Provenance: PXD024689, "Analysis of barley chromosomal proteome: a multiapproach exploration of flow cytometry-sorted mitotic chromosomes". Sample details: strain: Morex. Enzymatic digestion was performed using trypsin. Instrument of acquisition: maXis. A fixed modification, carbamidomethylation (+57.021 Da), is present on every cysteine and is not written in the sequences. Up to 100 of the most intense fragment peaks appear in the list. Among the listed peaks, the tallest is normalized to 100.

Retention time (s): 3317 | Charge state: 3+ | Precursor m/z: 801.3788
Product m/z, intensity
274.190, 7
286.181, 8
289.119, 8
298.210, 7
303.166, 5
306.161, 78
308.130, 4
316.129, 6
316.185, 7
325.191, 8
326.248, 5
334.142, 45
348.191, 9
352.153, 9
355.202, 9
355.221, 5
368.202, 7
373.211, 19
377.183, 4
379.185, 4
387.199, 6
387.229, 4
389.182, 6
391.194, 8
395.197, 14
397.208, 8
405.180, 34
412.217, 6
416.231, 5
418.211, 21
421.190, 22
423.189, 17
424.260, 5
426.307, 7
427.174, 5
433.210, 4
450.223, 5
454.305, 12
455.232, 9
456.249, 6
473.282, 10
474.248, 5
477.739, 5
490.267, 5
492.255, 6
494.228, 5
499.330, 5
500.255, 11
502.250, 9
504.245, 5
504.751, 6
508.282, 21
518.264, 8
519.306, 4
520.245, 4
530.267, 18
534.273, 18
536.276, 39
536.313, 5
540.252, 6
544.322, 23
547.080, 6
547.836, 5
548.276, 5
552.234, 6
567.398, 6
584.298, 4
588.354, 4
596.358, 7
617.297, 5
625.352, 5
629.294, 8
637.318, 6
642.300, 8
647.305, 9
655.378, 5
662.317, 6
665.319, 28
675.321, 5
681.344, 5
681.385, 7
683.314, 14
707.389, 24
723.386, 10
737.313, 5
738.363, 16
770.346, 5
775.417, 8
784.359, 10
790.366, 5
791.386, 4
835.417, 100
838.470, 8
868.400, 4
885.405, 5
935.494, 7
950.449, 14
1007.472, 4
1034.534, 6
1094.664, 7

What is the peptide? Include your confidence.
YSTALEGYYEKFDPGFIDMR, probability 99%

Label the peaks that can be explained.
- 286.181: int(TAL)
- 306.161: y2
- 334.142: b3-H2O
- 352.153: b3
- 373.211: int(STAL)
- 395.197: a4
- 405.180: b4-H2O
- 418.211: y7 2+
- 421.190: y3
- 423.189: b4
- 433.210: int(GFID)
- 508.282: a5
- 518.264: b5-H2O
- 520.245: int(EKFD)
- 530.267: int(PGFID)
- 534.273: y4
- 536.276: b5
- 540.252: y9-H2O 2+
- 647.305: b6-H2O
- 665.319: b6
- 681.344: y5
- 738.363: y6
- 784.359: b13 2+
- 835.417: y7
- 885.405: b8
- 950.449: y8